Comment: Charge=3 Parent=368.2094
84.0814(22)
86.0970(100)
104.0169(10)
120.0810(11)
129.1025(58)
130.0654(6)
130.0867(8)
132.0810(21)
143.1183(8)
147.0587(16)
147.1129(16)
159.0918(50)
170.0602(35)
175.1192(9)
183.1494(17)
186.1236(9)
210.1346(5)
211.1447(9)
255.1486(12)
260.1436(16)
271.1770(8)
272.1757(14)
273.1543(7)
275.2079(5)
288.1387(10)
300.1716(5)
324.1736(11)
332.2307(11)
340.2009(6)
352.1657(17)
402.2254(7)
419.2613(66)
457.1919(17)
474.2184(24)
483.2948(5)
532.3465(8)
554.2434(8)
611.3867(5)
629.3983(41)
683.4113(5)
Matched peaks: 147.1129 y1, 275.2079 y2, 332.2307 y3, 419.2613 y4, 210.1346 y4++, 532.3465 y5, 629.3983 y6, 402.2254 y7++, 300.1716 b2, 474.2184 b3, 129.1025 y1-H2O, 130.0867 y1-NH3, 611.3867 y6-H2O, 272.1757 a2, 183.1494 internal-PL-CO, 186.1236 internal-GK, 211.1447 internal-PL, 260.1436 internal-LC[+71.0371]-CO, 273.1543 internal-SGK, 288.1387 internal-LC[+71.0371], 483.2948 internal-PLSGK, 84.0814 imm K-NH3, 86.0970 imm L/I, 159.0918 imm W
Best match: WLC[+71.0371]PLSGKK 90%
Mods: propionamide on C3
Formula: C51H83N13O12S
Intensity explained: 72%
Bond coverage: 7 of 8
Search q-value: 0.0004
Protein match: Serrate RNA effector molecule homolog (SRRT, Q9BXP5)
Residues: 713-721
Protein's organism: Homo sapiens
Residues whose order the peaks leave open: W1-L2

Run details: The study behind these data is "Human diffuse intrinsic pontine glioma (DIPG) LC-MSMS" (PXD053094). Species sampled: Homo sapiens. Experimental condition: material: anti-Flag immunoprecipitate from whole-cell lysate; extract: Flag affinity pull-down, SDS-PAGE gel bands. Enzyme used for proteolysis: trypsin. Instrument = Q Exactive HF; fragmentation = HCD.